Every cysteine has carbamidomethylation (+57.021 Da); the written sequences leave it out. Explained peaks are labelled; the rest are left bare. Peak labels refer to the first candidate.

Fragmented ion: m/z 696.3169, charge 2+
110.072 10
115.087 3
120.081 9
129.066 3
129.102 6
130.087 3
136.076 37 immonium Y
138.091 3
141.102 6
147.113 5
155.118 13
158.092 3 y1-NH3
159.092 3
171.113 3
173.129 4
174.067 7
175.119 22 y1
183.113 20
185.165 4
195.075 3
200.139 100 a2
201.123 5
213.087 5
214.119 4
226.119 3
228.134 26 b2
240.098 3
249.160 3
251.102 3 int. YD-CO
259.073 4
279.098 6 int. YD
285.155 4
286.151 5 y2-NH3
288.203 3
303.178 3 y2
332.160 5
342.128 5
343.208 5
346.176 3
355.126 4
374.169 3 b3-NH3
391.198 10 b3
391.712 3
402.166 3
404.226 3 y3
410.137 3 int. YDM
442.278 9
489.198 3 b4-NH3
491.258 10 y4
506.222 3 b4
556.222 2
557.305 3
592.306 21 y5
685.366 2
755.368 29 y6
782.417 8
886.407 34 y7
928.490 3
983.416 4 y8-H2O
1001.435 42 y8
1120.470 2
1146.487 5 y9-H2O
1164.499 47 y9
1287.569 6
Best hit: NLYDMYTSTQR
ID confidence: confident, 99%
Chemical formula: C59H90N16O21S
Precursor error: +0.4 ppm
Intensity explained: 68%
Cleavages seen: 9 of 10

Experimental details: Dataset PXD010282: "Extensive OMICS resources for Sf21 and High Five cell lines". Species listed for the study: Spodoptera frugiperda and Trichoplusia ni. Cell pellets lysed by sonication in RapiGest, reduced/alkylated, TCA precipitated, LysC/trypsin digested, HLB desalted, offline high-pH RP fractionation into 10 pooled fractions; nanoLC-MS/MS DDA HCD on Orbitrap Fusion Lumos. The sample: strain: Sf21; material: cells; extract: tryptic peptides, high pH reversed-phase prefractionated; method: MaxQuant Andromeda peak list, HCD FTMS. The digest was prepared with trypsin. Peaks come from MaxQuant's processed lists, in which most multiply charged fragments are given as 1+.